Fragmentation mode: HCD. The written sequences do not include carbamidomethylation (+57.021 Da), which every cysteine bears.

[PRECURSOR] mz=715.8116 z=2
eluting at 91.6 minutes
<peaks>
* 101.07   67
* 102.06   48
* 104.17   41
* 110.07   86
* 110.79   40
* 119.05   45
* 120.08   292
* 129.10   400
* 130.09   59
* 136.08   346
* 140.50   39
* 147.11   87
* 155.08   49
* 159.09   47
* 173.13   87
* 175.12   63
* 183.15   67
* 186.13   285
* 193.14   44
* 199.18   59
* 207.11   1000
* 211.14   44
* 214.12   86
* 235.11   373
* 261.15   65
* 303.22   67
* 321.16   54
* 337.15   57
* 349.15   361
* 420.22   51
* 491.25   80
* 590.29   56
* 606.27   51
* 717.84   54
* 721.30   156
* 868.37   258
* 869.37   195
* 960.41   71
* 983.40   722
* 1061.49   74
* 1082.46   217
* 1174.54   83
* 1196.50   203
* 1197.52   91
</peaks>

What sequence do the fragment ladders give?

Neutral mass 1429.609 Da (precursor m/z 715.8116, 2+).

From a start of water plus a proton (19.018), the y ions read from the C-terminal end:
y1 147.11: +128.09 = K
y2 261.15: +114.04 = N
y4 491.25: +230.10 = tentatively E + T, or M + V, order unknown
y5 606.27: +115.02 = D
y6 721.30: +115.03 = D
y7 868.37: +147.07 = F
y8 983.40: +115.03 = D
y9 1082.46: +99.06 = V
y10 1196.50: +114.04 = N
The whole peptide (MH+) lies 234.12 above the last y ion, matching tentatively A + Y, or F + S, or H + P, order unknown

The b series is read from the N-terminus and starts from a proton (1.007):
b2 235.11: +234.10 = tentatively A + Y, or F + S, or H + P, order unknown
b3 349.15: +114.04 = N

Putting the steps together: {234.10}NVDFDD{230.10}NK. This is not a full sequence.

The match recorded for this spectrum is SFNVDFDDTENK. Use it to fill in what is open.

SF weighs 234.100, for the gap of 234.10.
TE weighs 230.090, for the gap of 230.10.
Peptide mass: 1429.600 Da (calculated).

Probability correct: 0.99
Ion assignments: [(102.06, "E immonium"), (120.08, "F immonium"), (129.10, "y1-18"), (130.09, "y1-17"), (147.11, "y1"), (186.13, "internal-NV-28"), (207.11, "a2"), (214.12, "internal-NV"), (235.11, "b2"), (261.15, "y2"), (321.16, "a3"), (349.15, "b3"), (491.25, "y4"), (606.27, "y5"), (721.30, "y6"), (868.37, "y7"), (983.40, "y8"), (1082.46, "y9"), (1196.50, "y10")]